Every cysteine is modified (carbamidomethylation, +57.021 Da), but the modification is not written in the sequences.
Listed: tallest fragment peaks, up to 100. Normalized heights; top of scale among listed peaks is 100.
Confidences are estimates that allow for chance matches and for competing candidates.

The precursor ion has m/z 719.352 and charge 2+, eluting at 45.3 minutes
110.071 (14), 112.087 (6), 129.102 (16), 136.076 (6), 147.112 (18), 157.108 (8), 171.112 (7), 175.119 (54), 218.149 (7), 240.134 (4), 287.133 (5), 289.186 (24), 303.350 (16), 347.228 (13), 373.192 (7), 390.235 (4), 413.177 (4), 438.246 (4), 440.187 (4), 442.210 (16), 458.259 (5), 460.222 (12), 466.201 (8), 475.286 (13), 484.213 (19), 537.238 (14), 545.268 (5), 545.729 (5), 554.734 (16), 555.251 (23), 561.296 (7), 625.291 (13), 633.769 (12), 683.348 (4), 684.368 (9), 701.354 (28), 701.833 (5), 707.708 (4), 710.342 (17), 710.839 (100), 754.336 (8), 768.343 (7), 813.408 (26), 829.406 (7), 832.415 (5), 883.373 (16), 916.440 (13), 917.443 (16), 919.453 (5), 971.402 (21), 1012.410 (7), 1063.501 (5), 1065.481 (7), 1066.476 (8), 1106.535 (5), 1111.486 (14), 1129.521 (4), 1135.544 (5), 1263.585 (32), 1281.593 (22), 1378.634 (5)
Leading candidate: RAVVEEEYSAER (prob. 99%)
PTMs: none | Molecular formula: C60H96N18O23 | Monoisotopic mass: 1436.6896 Da | Share of listed intensity explained: 44% | Backbone bonds with an ion: 8 of 11 | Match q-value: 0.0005 | Measured neutral mass: 1436.689 Da | Order taken from the database: A2-V3, Y8-S9, A10-E11
Ion assignments:
112.087	immonium R-NH3
136.076	immonium Y
157.108	y1-H2O
171.112	internal AV
175.119	y1
287.133	y2-NH3
625.291	y5
684.368	b6
710.342	parent-H2O++
710.839	parent-NH3++
754.336	y6
813.408	b7
883.373	y7
1012.410	y8
1063.501	b9
1111.486	y9
1263.585	b11
1281.593	y11

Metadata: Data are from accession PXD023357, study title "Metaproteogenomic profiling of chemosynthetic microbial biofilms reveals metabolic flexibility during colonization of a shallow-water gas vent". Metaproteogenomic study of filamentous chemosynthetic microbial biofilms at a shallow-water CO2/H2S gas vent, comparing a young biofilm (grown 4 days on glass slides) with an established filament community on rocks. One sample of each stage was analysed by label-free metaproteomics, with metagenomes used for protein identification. Recorded for this sample: organism: microbial mat metagenome (Epsilon- and Gammaproteobacteria); material: filamentous microbial biofilm; setting: shallow-water marine gas vent, about 3 m depth; extract: total protein, Laemmli buffer and urea, in-gel trypsin digest; method: label-free nanoLC-MS/MS, C18, Q Exactive HF, data-dependent acquisition. The digest was prepared with trypsin.